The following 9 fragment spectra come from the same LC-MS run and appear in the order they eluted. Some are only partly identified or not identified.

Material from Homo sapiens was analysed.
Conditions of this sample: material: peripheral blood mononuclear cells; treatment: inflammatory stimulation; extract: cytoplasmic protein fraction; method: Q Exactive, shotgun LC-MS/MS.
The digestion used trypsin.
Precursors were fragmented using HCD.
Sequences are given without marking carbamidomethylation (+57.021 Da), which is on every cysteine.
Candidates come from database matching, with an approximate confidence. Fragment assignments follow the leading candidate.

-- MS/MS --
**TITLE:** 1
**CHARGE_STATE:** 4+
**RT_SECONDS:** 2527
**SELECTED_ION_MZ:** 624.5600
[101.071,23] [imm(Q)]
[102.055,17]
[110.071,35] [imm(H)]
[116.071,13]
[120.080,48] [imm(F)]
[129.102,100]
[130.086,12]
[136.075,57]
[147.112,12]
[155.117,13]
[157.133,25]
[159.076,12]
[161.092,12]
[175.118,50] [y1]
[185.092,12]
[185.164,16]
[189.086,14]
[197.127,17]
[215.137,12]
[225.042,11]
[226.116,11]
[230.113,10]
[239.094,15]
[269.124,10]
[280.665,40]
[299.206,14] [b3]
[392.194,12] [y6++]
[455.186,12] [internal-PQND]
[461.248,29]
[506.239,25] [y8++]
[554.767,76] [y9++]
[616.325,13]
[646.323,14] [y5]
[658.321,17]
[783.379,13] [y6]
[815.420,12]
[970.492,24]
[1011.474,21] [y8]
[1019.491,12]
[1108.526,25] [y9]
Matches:
- KVAPQNDSFGTQLPPMHQQQSR isolated at M+1 | 0.45
- KVAPQN[Deamidated]DSFGTQLPPMHQQQSR | 0.20
- KVAPQNDSFGTQ[Deamidated]LPPMHQQQSR | 0.15
- KVAPQ[Deamidated]NDSFGTQLPPMHQQQSR | 0.10

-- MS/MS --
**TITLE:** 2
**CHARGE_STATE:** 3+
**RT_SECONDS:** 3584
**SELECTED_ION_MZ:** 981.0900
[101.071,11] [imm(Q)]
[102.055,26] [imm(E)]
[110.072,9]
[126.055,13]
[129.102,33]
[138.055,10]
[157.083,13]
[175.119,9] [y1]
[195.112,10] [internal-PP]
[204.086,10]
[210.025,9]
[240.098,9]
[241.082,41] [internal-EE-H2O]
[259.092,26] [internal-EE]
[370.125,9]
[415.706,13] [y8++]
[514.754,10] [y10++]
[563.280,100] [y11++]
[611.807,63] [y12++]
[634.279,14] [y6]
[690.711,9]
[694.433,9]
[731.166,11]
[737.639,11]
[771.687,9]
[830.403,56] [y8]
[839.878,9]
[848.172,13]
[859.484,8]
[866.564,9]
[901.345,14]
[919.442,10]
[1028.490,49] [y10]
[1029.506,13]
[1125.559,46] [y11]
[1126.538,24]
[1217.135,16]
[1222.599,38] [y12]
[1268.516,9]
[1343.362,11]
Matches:
- KWEN[Deamidated]EEEEEEEEQPPPTPVSGEEGR | 0.30
- KWENEEEEEEEEQ[Deamidated]PPPTPVSGEEGR | 0.30
- KWENEEEEEEEEQPPPTPVSGEEGR isolated at M+1 | 0.30

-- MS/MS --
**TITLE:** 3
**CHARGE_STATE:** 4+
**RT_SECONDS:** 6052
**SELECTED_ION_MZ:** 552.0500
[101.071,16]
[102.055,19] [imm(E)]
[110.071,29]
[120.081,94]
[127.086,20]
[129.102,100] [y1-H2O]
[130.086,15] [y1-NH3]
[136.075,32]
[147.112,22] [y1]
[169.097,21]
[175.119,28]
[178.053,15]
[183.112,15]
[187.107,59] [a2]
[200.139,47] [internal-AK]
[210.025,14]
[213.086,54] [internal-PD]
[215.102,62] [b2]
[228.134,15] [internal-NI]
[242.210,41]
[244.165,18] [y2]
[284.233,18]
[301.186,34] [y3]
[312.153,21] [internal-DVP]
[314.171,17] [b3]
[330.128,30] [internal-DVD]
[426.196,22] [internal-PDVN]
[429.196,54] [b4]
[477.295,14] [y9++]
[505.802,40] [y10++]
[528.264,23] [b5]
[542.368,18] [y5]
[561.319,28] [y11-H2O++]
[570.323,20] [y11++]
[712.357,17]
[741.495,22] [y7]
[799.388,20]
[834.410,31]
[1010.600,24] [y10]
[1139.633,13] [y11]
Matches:
- VDVDVPDVNIEGPDAKLKGPK | 0.99

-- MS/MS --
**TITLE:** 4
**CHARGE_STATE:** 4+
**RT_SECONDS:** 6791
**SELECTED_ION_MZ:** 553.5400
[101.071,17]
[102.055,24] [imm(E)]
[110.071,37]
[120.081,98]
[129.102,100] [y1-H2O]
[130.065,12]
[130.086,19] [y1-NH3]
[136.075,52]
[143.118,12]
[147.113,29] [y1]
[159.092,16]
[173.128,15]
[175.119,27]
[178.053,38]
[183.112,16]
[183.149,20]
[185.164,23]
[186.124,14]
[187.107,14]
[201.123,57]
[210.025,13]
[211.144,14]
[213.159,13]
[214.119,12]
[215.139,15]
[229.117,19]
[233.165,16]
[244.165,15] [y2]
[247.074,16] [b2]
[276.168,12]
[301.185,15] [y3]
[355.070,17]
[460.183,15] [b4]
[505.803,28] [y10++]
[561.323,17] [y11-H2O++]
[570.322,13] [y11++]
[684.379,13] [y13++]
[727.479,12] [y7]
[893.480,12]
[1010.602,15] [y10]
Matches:
- MDVNVGDIDIEGPEGKLKGPK | 0.90

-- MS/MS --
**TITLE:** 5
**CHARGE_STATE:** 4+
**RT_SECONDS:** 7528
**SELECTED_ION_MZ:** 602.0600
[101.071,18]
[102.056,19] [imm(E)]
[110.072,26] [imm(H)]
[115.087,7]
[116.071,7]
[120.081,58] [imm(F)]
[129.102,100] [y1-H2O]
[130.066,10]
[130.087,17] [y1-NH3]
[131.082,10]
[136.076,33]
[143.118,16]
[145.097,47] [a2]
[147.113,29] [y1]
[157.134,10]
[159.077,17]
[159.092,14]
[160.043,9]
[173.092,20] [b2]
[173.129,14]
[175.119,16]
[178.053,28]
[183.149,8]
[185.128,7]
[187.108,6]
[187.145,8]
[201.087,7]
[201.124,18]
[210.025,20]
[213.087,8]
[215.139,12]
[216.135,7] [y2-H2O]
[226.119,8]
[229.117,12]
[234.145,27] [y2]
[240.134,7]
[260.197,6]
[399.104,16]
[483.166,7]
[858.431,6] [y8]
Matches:
- TASAEEIKAFEKELSHATIDSK | 0.60

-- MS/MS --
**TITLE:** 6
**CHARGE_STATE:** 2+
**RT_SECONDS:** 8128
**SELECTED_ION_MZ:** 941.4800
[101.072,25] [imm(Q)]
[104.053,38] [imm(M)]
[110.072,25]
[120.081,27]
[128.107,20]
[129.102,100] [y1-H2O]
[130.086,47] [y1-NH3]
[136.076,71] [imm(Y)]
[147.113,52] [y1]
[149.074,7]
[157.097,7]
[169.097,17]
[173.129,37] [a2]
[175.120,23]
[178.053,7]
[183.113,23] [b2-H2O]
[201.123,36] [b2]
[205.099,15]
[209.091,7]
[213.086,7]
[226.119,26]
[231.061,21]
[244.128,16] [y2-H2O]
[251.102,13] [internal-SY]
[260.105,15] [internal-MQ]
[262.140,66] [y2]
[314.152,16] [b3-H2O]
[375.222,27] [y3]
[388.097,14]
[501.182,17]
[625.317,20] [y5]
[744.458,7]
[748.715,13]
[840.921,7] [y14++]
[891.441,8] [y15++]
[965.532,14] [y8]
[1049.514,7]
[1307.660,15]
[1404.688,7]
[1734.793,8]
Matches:
- VTMQNLNDRLASYLDK isolated at M+1 | 0.90

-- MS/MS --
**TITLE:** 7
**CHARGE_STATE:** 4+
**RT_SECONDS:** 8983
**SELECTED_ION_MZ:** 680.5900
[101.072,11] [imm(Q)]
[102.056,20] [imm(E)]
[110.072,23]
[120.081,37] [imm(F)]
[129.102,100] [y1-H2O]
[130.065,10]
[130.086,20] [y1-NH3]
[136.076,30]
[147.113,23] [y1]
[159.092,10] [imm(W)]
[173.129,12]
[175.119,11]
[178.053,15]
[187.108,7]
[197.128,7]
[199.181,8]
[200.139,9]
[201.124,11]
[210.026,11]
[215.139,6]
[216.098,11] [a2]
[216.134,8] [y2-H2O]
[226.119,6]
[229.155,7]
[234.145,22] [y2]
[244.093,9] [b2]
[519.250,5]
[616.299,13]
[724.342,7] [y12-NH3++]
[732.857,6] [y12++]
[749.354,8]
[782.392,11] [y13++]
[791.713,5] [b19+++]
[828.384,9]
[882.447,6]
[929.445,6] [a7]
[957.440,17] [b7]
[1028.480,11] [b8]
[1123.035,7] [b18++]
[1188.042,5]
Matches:
- NEIREWEAKVQQGERDFEQISK | 0.90

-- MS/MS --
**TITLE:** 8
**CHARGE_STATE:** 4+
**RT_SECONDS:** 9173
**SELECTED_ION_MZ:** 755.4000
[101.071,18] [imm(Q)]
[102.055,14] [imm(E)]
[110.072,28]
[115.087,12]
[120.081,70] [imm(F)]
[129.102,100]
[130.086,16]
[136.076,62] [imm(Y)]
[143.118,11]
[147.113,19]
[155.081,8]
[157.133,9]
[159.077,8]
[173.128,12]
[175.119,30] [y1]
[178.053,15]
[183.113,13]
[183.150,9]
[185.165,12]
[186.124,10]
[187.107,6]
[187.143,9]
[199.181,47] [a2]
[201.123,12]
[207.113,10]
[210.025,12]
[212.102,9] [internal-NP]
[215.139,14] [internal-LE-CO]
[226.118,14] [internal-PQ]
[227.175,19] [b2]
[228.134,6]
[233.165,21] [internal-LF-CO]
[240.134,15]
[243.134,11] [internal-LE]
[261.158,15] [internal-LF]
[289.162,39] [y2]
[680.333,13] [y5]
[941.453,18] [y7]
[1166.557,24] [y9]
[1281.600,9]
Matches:
- ILFLEKEEKYAVFKNPQNFYLDNR | 0.90

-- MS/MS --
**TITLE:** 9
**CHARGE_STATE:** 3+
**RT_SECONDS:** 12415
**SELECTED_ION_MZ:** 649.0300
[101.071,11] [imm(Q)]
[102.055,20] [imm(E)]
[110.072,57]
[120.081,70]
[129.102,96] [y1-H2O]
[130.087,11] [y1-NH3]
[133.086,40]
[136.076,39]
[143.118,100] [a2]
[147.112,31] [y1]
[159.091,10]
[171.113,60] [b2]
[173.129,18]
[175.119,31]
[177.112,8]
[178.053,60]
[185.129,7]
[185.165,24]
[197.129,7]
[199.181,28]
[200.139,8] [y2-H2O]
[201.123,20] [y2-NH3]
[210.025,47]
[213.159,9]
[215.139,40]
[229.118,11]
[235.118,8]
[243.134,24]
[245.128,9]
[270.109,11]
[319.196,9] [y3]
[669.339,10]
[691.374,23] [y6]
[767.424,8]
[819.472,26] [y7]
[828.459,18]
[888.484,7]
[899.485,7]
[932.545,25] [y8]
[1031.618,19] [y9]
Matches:
- AVLEEGTDVVIKMLQTAK | 0.90